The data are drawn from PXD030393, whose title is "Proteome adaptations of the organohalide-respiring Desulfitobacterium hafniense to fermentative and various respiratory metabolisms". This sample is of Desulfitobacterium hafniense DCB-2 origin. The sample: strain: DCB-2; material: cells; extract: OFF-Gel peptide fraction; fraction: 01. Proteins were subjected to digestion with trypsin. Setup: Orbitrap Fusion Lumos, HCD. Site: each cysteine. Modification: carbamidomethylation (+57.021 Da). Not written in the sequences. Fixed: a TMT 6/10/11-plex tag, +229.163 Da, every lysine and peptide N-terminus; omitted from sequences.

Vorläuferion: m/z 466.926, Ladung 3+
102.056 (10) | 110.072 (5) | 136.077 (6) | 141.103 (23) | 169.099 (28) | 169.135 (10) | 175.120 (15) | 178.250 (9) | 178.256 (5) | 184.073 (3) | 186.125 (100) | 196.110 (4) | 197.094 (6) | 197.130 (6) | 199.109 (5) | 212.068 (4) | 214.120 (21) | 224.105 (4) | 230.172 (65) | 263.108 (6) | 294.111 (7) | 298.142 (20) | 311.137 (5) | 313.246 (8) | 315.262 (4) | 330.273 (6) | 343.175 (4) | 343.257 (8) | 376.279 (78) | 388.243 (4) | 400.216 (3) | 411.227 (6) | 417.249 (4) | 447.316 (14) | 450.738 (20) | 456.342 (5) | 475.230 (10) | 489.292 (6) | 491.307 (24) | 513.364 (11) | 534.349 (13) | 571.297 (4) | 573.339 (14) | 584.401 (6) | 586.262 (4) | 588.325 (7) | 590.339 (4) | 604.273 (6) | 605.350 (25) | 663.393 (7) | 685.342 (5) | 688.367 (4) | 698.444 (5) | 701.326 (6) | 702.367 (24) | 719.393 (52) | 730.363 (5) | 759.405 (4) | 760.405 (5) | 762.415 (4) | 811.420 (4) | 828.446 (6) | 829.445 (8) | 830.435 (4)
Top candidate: LIGANPEGENR
Confidence: fairly high, 90%
Elemental formula: C56[13C]4H100N17[15N]O20
Backbone bonds with an ion: 8 of 10
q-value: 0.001
From protein: CO dehydrogenase/acetyl-CoA synthase delta subunit, TIM barrel (Dhaf_2793, B8FX98)
Location: 102-112
Taxon: Desulfitobacterium hafniense
Peak assignments: 175.120 is y1; 475.230 is y4; 604.273 is y5; 701.326 is y6; 343.257 is b1; 456.342 is b2; 513.364 is b3; 584.401 is b4; 698.444 is b5; 586.262 is y5-H2O; 315.262 is a1; 102.056 is immonium E; 230.172 is cleaved tag